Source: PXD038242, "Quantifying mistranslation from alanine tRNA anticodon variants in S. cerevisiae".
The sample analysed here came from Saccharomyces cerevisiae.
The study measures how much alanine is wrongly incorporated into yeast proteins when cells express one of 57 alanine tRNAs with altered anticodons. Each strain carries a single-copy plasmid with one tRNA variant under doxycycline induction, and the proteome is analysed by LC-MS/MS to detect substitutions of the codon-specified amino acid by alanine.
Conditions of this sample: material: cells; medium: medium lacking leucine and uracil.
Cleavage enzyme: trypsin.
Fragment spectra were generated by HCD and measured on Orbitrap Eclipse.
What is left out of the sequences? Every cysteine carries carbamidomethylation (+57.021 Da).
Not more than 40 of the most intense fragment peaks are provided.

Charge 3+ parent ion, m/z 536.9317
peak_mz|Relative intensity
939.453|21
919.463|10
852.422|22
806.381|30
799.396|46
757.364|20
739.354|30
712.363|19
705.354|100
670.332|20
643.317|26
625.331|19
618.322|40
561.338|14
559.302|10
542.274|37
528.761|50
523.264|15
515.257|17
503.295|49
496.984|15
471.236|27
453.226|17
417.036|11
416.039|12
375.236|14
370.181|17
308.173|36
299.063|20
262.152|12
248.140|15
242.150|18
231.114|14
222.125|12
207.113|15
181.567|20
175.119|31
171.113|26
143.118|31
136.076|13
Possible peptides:
1) HK[+42.0106]YAQSFSDSLQR 99%
Molecular formula: C70H105N21O23; Precursor error: +2.5 ppm; Bonds covered: 9 of 12; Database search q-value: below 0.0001; Protein: Cytokinesis protein 3 (CYK3, Q07533); Location: 287-299; Precursor neutral mass: 1607.773 Da; Order taken from the database: H1-K2, S10-Q12
Peak assignments: 136.076 [immonium Y]; 143.118 [immonium K(ac)]; 175.119 [y1]; 242.150 [int(LQ)]; 308.173 [b2]; 370.181 [b6-H2O^2]; 453.226 [b3-H2O]; 471.236 [b3]; 503.295 [y4]; 542.274 [b4]; 618.322 [y5]; 670.332 [b5]; 705.354 [y6]; 739.354 [b6-H2O]; 757.364 [b6]; 852.422 [y7]; 939.453 [y8]